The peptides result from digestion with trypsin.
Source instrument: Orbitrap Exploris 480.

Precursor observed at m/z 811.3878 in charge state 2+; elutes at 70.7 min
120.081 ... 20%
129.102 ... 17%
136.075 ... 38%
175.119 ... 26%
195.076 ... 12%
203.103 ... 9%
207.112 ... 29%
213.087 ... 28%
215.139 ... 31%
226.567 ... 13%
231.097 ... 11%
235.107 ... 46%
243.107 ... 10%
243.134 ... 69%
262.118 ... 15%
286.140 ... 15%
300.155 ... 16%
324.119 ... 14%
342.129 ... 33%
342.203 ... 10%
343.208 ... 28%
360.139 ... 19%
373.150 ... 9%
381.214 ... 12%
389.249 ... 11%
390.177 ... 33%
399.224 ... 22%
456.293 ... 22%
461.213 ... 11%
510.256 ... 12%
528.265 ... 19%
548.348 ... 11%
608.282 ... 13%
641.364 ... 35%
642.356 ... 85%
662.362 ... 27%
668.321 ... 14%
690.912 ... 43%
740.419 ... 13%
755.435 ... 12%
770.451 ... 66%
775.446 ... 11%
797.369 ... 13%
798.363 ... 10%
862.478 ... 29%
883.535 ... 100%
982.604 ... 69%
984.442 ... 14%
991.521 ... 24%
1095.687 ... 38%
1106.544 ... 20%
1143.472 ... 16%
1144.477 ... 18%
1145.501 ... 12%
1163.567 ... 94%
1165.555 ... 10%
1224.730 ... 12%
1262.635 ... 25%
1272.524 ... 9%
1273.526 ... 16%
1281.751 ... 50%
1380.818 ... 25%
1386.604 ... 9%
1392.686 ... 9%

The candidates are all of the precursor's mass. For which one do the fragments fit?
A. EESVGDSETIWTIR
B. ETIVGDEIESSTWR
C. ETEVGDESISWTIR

Select C (ETEVGDESISWTIR). Count the b and y ions that match: 2 for A, 2 for B and 11 for C.

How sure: confident, 99%
Ions assigned: 175.119 [y1], 203.103 [a2], 213.087 [b2-H2O], 231.097 [b2], 286.140 [internal EVG], 342.129 [b3-H2O], 360.139 [b3], 389.249 [y3], 662.362 [y5], 775.446 [y6], 862.478 [y7], 991.521 [y8], 1106.544 [y9], 1163.567 [y10], 1262.635 [y11]
Probably mixed in: YALEC[Carbamidomethyl]WETGESFK, charge 2, m/z 810.36; its peaks: 235.107 [b2], 381.214 [y3], 510.256 [y4], 668.321 [y6], 797.369 [y7], 1143.472 [y9], 1272.524 [y10]